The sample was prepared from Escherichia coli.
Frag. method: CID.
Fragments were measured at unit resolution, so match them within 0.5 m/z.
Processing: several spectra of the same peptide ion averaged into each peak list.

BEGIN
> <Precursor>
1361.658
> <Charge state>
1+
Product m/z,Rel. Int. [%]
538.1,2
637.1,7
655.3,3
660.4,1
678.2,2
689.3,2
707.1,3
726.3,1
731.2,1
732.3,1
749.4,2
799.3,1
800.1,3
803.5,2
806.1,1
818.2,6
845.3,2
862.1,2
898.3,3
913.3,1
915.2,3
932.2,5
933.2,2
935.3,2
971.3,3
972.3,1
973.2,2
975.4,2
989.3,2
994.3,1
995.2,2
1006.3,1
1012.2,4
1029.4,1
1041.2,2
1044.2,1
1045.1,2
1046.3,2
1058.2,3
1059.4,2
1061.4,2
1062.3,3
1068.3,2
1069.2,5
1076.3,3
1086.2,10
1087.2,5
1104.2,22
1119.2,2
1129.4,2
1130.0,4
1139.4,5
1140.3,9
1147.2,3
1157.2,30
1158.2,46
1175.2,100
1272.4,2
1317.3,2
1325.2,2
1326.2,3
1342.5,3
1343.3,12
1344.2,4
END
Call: EILAEVYNGDAPA
Assignment confidence: confident, 99%
Cleavages seen: 2 of 12
Protein match: Porphobilinogen deaminase (hemC, P06983)
Position in protein: 301-313
Organism: Escherichia coli
Assigned peaks:
1175.2 → b11
1158.2 → b11-NH3
1157.2 → b11-H2O
1104.2 → b10
1343.3 → precursor-H2O
1086.2 → b10-H2O
637.1 → b6-H2O
1087.2 → b10-H2O M+1
971.3 → b9-H2O
972.3 → b9-H2O M+1